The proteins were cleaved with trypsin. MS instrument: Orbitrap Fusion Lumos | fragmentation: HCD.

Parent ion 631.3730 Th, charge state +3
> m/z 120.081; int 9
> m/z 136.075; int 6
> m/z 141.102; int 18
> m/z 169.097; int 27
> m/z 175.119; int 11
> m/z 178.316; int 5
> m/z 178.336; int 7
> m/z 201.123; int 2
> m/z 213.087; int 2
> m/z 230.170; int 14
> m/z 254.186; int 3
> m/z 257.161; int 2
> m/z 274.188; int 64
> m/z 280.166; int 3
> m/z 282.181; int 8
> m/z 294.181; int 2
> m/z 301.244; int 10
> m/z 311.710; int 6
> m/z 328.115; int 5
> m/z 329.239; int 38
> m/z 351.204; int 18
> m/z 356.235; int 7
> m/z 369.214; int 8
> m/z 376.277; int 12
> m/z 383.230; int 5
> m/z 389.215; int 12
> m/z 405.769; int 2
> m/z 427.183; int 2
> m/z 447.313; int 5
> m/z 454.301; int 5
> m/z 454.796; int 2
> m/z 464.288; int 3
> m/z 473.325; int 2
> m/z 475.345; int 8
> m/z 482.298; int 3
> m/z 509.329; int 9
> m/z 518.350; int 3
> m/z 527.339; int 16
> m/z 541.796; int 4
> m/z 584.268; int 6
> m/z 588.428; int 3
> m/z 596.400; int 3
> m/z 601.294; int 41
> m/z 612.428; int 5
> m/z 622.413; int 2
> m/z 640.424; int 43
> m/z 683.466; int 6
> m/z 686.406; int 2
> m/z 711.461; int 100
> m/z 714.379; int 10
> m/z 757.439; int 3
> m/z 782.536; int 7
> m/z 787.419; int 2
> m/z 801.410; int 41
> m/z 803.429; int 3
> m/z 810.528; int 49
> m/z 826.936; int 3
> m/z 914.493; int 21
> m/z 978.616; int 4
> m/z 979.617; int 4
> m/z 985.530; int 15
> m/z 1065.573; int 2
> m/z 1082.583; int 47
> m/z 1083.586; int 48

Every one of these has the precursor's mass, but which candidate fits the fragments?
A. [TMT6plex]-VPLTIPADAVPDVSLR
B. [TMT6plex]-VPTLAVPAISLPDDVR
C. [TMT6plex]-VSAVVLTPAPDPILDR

B, peptide [TMT6plex]-VPTLAVPAISLPDDVR. Matched b and y ions per candidate: 3 for A, 16 for B and 2 for C.

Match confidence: very strong, 99%
Matched peaks: 711.461: b(5)+, 274.188: y(2)+, 810.528: b(6)+, 1083.586: y(10)+ M+1, 1082.583: y(10)+, 640.424: b(4)+, 801.410: y(7)+, 601.294: y(5)+, 329.239: b(1)+, 169.097: int. PA, 914.493: y(8)+, 141.102: int. PA-CO, 527.339: b(3)+, 985.530: y(9)+, 230.170: whole tag, 389.215: y(3)+, 175.119: y(1)+, 301.244: a(1)+, 714.379: y(6)+, 509.329: b(3)-H2O+, 282.181: int. PAI, 369.214: int. PAIS, 782.536: a(6)+, 584.268: y(5)-NH3+, 683.466: a(5)+, 383.230: int. PTLA, 328.115: int. PDD, 612.428: a(4)+, 979.617: b(8)+ M+1, 541.796: y(10)++, 978.616: b(8)+, 482.298: int. PTLAV, 201.123: int. IS, 213.087: int. PD, 257.161: y(2)-NH3+, 622.413: b(4)-H2O+, 427.183: int. PDDV